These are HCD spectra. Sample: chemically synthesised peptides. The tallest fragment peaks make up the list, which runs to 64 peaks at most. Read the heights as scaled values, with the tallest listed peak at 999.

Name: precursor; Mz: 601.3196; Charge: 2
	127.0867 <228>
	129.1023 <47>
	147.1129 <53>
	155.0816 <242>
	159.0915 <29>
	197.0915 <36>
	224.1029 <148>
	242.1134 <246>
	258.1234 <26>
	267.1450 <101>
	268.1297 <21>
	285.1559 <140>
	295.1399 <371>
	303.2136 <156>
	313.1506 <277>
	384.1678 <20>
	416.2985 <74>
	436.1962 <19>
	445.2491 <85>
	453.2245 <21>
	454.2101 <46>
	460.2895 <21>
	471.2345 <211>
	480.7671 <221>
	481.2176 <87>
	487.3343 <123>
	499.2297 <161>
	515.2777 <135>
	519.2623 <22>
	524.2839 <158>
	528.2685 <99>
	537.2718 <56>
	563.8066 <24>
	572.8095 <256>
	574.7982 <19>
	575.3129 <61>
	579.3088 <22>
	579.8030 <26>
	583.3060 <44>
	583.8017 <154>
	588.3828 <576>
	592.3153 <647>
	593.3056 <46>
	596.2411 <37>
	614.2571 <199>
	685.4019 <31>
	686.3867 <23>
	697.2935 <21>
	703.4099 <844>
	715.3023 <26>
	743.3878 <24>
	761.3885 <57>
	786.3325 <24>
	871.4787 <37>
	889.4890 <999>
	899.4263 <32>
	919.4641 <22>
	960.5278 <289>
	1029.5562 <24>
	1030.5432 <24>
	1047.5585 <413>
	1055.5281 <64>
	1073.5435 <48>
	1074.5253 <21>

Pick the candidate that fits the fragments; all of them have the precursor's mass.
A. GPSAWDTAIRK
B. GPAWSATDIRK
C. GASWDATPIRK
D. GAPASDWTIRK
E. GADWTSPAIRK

(A)
Matches among the b and y ions: 22 for A, 13 for B, 8 for C, 8 for D and 10 for E.

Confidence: 0.99
Marked peaks:
127.0867 a2
129.1023 y1-H2O
147.1129 y1
155.0816 b2
159.0915 imm(W)
224.1029 b3-H2O
242.1134 b3
258.1234 internal-AW
285.1559 a4
295.1399 b4-H2O
303.2136 y2
313.1506 b4
416.2985 y3
445.2491 y7^2+
471.2345 a5
480.7671 y8^2+
481.2176 b5-H2O
487.3343 y4
499.2297 b5
515.2777 y9-H2O^2+
519.2623 b10-H2O^2+
524.2839 y9^2+
528.2685 b10^2+
563.8066 y10-H2O^2+
572.8095 y10^2+
588.3828 y5
592.3153 parent-H2O^2+
596.2411 b6-H2O
614.2571 b6
685.4019 y6-H2O
686.3867 y6-NH3
697.2935 b7-H2O
703.4099 y6
715.3023 b7
871.4787 y7-H2O
889.4890 y7
899.4263 b9
960.5278 y8
1029.5562 y9-H2O
1047.5585 y9
1055.5281 b10